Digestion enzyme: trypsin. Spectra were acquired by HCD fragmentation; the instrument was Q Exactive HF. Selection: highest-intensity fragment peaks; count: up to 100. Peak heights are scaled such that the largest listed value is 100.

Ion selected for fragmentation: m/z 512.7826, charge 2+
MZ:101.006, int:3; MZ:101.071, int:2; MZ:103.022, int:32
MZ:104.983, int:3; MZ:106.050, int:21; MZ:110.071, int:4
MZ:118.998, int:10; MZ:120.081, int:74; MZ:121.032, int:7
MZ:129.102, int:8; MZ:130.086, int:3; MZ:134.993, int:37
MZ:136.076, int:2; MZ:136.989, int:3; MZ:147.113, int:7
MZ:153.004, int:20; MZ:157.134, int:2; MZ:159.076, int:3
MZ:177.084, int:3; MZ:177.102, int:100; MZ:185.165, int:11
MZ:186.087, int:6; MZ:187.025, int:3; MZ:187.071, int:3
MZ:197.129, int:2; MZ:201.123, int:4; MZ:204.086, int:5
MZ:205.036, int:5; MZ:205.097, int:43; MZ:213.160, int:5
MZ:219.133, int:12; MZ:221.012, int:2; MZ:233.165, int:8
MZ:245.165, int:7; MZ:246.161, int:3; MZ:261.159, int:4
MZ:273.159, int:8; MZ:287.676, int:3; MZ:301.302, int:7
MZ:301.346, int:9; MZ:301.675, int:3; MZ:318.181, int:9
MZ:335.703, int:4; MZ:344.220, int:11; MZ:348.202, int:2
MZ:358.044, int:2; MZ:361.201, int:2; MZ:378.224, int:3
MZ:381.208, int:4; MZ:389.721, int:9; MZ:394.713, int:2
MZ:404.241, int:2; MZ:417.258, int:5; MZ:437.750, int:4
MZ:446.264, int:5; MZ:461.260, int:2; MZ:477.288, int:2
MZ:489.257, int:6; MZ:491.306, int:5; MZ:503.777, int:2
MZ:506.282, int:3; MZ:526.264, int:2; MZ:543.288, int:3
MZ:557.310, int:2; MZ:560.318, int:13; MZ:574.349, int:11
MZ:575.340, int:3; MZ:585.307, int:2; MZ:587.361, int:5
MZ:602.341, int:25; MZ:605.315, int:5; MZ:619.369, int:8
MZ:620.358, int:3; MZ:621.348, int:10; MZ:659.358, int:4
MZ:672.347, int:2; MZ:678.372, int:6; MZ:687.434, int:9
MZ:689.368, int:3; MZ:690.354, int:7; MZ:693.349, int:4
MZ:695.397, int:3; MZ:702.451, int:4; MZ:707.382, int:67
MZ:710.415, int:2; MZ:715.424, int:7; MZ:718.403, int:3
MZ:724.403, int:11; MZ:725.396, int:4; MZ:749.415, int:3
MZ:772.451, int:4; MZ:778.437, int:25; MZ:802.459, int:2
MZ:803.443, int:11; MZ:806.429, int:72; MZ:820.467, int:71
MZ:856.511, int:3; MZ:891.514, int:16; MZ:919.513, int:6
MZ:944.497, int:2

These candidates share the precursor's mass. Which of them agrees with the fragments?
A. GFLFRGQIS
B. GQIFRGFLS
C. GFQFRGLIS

Pick A, GFLFRGQIS.

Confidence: almost certain
Ion assignments: {"106.050": "y1+", "219.133": "y2+", "560.318": "y5+", "707.382": "y6+", "820.467": "y7+", "205.097": "b2+", "318.181": "b3+", "621.348": "b5+", "678.372": "b6+", "806.429": "b7+", "919.513": "b8+", "201.123": "y2-H2O+", "543.288": "y5-NH3+", "689.368": "y6-H2O+", "690.354": "y6-NH3+", "802.459": "y7-H2O+", "803.443": "y7-NH3+", "394.713": "b7-H2O++", "177.102": "a2+", "778.437": "a7+", "891.514": "a8+", "503.777": "parent-H2O++", "186.087": "internal GQ", "233.165": "internal FL-CO", "261.159": "internal FL", "361.201": "internal FRG", "417.258": "internal LFR", "489.257": "internal FRGQ", "101.071": "imm. Q", "120.081": "imm. F"}